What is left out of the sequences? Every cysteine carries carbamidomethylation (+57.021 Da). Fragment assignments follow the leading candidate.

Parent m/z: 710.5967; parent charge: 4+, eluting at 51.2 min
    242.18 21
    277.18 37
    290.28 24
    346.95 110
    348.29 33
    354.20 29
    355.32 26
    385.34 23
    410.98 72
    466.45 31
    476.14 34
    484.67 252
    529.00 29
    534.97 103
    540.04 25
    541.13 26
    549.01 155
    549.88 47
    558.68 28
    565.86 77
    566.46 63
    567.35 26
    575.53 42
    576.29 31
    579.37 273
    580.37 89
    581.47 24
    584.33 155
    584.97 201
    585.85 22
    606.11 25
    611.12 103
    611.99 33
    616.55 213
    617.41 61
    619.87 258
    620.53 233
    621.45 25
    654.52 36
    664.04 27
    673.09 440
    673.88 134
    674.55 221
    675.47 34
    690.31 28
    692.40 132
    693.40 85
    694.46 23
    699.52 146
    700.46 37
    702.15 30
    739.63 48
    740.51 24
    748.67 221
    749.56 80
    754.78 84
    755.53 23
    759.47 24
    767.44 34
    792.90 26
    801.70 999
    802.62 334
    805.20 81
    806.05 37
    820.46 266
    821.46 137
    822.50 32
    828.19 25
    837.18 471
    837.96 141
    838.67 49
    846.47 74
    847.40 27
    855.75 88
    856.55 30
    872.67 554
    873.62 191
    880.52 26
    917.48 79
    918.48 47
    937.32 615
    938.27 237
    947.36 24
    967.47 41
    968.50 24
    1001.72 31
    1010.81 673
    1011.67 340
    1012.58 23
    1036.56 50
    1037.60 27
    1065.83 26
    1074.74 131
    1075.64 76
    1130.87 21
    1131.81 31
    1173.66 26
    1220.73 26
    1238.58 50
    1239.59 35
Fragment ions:
y3 +HTK 385.34
y7 759.47
y9 +AS 917.48
y12 2+ +TNV 616.55
y13 2+ +L 673.09
y15 2+ +WA 801.70
y15 3+ 534.97
y16 2+ +A 837.18
y17 2+ +A 872.67
y18 2+ +E 937.32
y19 2+ +F 1010.81
y20 2+ +Q 1074.74
b3 +HDT 354.20
b5 +PQ 579.37
b6 +L 692.40
b6 2+ 346.95
b7 +Q 820.46
b8 +F 967.47
b8 2+ 484.67
b9 2+ +E 549.01
b11 +AA 1238.58
b11 2+ 619.87
b14 2+ +WAL 805.20
b15 2+ +T 855.75
y14-H2O 2+ 699.52
b10 2+ or y5-NH3 584.33
b13 2+ or y21-H2O 3+ 748.67
b5 isotope 580.37
b7 isotope 821.46
y9 isotope 918.48
b8 isotope 968.50
b11 isotope 1239.59
Best match: HDTPQLQFEAAWALTNVASGTSEHTK
Chance of being right: 0.99
Molecular formula: C124H187N35O42
Monoisotopic mass: 2838.3573 Da
Error: +0.1 ppm
Share of listed intensity explained: 62%
Cleavages seen: 14 of 25
Protein: Importin subunit alpha (CHLRE_04g215850v5, A8J9Q1)
Location: 128-153
Observed mass: 2838.358 Da
Residues the ladder does not order: H1-T3, P4-Q5, W12-A13, N16-V17, A18-S19, G20-E23, H24-K26

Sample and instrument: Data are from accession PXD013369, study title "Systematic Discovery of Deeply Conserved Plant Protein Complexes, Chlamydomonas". Taxonomy: Chlamydomonas reinhardtii. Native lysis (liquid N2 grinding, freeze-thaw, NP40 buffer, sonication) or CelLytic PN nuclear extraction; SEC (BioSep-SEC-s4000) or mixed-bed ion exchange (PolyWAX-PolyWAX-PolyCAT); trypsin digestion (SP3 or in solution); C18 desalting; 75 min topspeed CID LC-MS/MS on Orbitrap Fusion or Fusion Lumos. Sample conditions: run type: fraction series; material: whole cells; fraction: 50. Digestion protease: trypsin. Fragmented by CID. Fragment masses are of low resolution, good to about 0.5 m/z.